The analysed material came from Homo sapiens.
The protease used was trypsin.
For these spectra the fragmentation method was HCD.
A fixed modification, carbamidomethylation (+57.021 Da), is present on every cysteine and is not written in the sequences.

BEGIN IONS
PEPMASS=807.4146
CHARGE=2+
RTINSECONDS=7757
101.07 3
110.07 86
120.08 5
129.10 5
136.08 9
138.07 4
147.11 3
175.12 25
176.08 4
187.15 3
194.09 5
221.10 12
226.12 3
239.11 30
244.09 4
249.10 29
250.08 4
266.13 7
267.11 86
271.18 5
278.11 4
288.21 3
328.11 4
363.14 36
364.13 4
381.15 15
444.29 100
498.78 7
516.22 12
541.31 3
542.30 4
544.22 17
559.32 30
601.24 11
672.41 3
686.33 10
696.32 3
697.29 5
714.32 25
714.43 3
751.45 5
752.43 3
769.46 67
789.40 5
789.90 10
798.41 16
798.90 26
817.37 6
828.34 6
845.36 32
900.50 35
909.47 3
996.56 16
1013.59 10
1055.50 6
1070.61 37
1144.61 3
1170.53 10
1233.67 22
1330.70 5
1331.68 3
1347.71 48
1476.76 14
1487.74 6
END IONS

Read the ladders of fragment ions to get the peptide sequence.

The uncharged mass of the precursor at m/z 807.4146 (2+) is 1612.815 Da.

y series from the C-terminal end, starting value H2O + H+ (19.018):
y1 175.12: +156.10 = R
y2 288.21: +113.09 = L/I
y4 444.29: +156.08 = a gap (could be G + V, in either order)
y5 559.32: +115.03 = perhaps D
y6 672.41: +113.09 = L/I
y7 769.46: +97.05 = P
y8 900.50: +131.04 = M
y9 1013.59: +113.09 = L/I
y10 1070.61: +57.02 = G
y11 1233.67: +163.06 = Y
y12 1347.71: +114.04 = N
y13 1476.76: +129.05 = E
Whole peptide (MH+) minus the last y ion: 137.06 = H

The b series is read from the N-terminus and starts from a proton (1.007):
b2 267.11: +266.10 = a gap (could be E + H, in either order)
b3 381.15: +114.04 = N
b4 544.22: +163.07 = Y
b5 601.24: +57.02 = G
b6 714.32: +113.08 = L/I
b7 845.36: +131.04 = M
b9 1055.50: +210.14 = a gap (could be L/I + P, in either order)
b10 1170.53: +115.03 = perhaps D

From these steps alone: HENYGLMPL[115.03 Da][156.08 Da]LR. I and L are not distinguished.

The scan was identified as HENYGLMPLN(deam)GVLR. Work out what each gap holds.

- N(deam): calculated 115.027, observed 115.03
- GV: calculated 156.090, observed 156.08
Its calculated mass is 1612.803 Da, and the precursor gives 1612.815.

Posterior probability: 0.99
Ion assignments: y(1)+ = 175.12 | y(2)+ = 288.21 | y(4)+ = 444.29 | y(5)+ = 559.32 | y(6)+ = 672.41 | y(7)+ = 769.46 | y(8)+ = 900.50 | y(9)+ = 1013.59 | y(10)+ = 1070.61 | y(11)+ = 1233.67 | y(12)+ = 1347.71 | y(13)+ = 1476.76 | b(2)+ = 267.11 | b(3)+ = 381.15 | b(4)+ = 544.22 | b(5)+ = 601.24 | b(6)+ = 714.32 | b(7)+ = 845.36 | b(9)+ = 1055.50 | b(10)+ = 1170.53 | y(2)-NH3+ = 271.18 | y(5)-NH3+ = 542.30 | y(7)-NH3+ = 752.43 | y(9)-NH3+ = 996.56 | y(9)-NH3++ = 498.78 | b(2)-H2O+ = 249.10 | b(3)-H2O+ = 363.14 | b(6)-H2O+ = 696.32 | b(6)-NH3+ = 697.29 | b(7)-NH3+ = 828.34 | a(2)+ = 239.11 | a(4)+ = 516.22 | a(6)+ = 686.33 | a(7)+ = 817.37 | p-H2O++ = 798.41 | p-NH3++ = 798.90 | int. EN = 244.09 | int. NY = 278.11 | imm. H = 110.07 | imm. Y = 136.08